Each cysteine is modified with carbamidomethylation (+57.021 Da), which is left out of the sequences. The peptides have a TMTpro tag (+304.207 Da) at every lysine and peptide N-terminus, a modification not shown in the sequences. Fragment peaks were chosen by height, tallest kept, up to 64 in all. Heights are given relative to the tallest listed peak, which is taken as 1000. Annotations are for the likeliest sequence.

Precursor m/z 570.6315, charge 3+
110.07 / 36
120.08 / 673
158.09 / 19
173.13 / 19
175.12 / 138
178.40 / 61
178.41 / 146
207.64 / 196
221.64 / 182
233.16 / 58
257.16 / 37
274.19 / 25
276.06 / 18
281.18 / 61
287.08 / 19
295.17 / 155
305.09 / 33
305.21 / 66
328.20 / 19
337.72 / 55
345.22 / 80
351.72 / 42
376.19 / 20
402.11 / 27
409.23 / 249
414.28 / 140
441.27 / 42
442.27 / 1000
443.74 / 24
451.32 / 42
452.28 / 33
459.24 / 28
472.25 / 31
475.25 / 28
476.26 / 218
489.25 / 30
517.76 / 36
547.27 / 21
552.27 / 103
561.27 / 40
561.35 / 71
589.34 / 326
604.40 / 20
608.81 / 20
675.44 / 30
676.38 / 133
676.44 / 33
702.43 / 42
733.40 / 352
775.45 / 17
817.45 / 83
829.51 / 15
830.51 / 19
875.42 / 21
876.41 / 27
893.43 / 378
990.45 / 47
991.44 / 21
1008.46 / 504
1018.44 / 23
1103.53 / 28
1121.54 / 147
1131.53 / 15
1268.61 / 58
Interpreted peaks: 175.12 [y1+ +R] | 274.19 [y2+ +V] | 345.22 [y3+ +A] | 476.26 [y4+ +M] | 676.38 [y6+ +SI] | 733.40 [y7+ +G] | 893.43 [y8+ +C] | 1008.46 [y9+ +D] | 1268.61 [y11+ +FL] | 442.27 [b1+ +H] | 221.64 [b1++] | 589.34 [b2+ +F] | 295.17 [b2++] | 702.43 [b3+ +L] | 351.72 [b3++] | 817.45 [b4+ +D] | 409.23 [b4++] | 489.25 [b5++ +C] | 517.76 [b6++ +G] | 1121.54 [b7+ +S] | 561.27 [b7++] | 158.09 [y1-NH3+] | 257.16 [y2-NH3+] | 328.20 [y3-NH3+] | 459.24 [y4-NH3+] | 875.42 [y8-H2O+] | 876.41 [y8-NH3+] | 990.45 [y9-H2O+] | 991.44 [y9-NH3+] | 1103.53 [b7-H2O+] | 552.27 [b7-H2O++] | 608.81 [b8-H2O++] | 414.28 [a1+] | 561.35 [a2+] | 276.06 [internal DC] | 287.08 [internal CGS-H2O] | 305.09 [internal CGS] | 376.19 [internal FLD] | 110.07 [H immonium] | 120.08 [F immonium] | 305.21 [cleaved tag]
Sequence: HFLDCGSIMAVR
Est. probability: 0.99
Mods: only the fixed ones; Calculated mass: 1708.8714 Da; Matched intensity: 85%; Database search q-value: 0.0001; Neutral mass: 1708.873 Da; Residues whose order the peaks leave open: none

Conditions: The biological source of the sample is Homo sapiens. Protease used: trypsin. Fragmentation was carried out by HCD, with Orbitrap Fusion Lumos as the instrument.